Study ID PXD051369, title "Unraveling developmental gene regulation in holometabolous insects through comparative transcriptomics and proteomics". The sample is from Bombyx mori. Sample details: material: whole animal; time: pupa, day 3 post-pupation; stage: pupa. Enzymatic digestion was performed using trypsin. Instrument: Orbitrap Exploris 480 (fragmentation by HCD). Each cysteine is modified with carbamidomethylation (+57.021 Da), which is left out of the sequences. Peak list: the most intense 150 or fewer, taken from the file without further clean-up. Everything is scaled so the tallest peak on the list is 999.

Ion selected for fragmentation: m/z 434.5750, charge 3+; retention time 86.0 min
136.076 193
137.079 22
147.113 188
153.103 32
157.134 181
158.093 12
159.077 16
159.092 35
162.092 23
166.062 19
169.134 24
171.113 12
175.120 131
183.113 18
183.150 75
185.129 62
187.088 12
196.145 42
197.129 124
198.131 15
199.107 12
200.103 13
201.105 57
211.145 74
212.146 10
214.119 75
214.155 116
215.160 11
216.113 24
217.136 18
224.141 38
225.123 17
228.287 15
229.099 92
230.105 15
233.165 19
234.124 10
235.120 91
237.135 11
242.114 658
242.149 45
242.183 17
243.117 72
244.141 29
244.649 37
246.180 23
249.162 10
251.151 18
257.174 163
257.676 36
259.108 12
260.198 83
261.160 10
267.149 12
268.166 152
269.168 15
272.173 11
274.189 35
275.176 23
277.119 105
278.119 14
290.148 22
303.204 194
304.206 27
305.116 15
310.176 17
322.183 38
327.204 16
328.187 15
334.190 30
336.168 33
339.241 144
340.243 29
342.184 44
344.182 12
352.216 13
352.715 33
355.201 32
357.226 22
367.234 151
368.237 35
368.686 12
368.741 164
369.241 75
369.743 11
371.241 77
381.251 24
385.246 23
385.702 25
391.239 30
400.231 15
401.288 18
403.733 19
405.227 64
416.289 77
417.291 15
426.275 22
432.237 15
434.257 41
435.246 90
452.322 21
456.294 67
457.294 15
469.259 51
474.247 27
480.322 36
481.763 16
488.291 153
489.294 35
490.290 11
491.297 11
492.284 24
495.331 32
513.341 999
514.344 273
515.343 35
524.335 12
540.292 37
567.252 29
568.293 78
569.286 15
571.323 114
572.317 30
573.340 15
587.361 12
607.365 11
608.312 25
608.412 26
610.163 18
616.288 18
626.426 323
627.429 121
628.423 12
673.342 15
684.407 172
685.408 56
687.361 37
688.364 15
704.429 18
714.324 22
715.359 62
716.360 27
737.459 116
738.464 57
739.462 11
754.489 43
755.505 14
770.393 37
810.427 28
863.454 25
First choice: PHVAYFVPMLK (probable)
PTMs: none | Chemical formula: C64H96N14O13S | Monoisotopic mass: 1300.7002 Da | Explained intensity: 14% | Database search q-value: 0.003 | Measured neutral mass: 1300.703 Da | Order taken from the database: P1-H2
Fragment assignments: 147.11 (y1) | 260.20 (y2) | 391.24 (y3) | 488.29 (y4) | 244.65 (y4^2+) | 587.36 (y5) | 235.12 (b2) | 334.19 (b3) | 405.23 (b4) | 568.29 (b5) | 715.36 (b6) | 540.29 (a5) | 687.36 (a6) | 136.08 (Y immonium) | 137.08 (Y immonium isotope) | 489.29 (y4 isotope) | 688.36 (a6 isotope) | 716.36 (b6 isotope)